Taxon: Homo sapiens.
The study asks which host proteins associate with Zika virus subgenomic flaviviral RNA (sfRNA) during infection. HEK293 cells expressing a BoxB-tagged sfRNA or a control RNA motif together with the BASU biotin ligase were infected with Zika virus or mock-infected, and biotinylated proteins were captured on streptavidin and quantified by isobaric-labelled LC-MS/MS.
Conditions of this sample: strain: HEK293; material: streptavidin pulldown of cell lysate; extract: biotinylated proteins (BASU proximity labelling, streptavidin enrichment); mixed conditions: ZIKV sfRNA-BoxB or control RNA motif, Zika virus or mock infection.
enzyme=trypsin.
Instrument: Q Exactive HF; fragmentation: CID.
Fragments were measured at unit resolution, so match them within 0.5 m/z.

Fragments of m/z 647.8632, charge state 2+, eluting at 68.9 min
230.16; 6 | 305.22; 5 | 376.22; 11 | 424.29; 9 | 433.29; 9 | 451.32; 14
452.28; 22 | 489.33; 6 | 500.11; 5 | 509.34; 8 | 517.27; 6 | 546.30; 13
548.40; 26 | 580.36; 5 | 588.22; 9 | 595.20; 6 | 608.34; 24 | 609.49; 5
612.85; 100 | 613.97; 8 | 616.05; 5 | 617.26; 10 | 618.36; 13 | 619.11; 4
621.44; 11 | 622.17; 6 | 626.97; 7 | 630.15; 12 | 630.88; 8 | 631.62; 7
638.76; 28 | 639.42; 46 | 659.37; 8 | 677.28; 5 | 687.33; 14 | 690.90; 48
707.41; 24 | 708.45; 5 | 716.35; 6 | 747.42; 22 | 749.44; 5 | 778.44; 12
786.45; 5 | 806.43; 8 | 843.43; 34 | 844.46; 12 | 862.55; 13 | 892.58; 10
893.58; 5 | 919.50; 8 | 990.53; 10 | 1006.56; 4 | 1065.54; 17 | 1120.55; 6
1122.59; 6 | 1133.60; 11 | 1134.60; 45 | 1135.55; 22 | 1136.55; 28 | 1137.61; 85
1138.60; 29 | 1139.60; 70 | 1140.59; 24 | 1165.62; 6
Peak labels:
y4: 517.27
y5 +A: 588.22
y6 +V: 687.33
y7 +V: 786.45
y8 +G: 843.43
b1 +[TMTpro]-F: 452.28
b2 +G: 509.34
b3 +V: 608.34
b4 +V: 707.41
b5 +A: 778.44
b6 +N: 892.58
b7 +N: 1006.56
b8 +N: 1120.55
y4-NH3: 500.11
a1: 424.29
a3: 580.36
precursor-H2O++: 638.76
b3 M+1: 609.49
b4 M+1: 708.45
y8 M+1: 844.46
b6 M+1: 893.58
Best candidate: [TMTpro]-FGVVANNNR (prob. 99%)
Modifications: a TMTpro tag on the N-terminus; Formula: C50[13C]7H92N16[15N]2O16; Theoretical neutral mass: 1293.7114 Da; Error: +0.3 ppm; Intensity explained: 24%; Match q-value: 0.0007; From protein: Death-inducer obliterator 1 (DIDO1, Q9BTC0); Position in protein: 1146-1154; Order taken from the database: none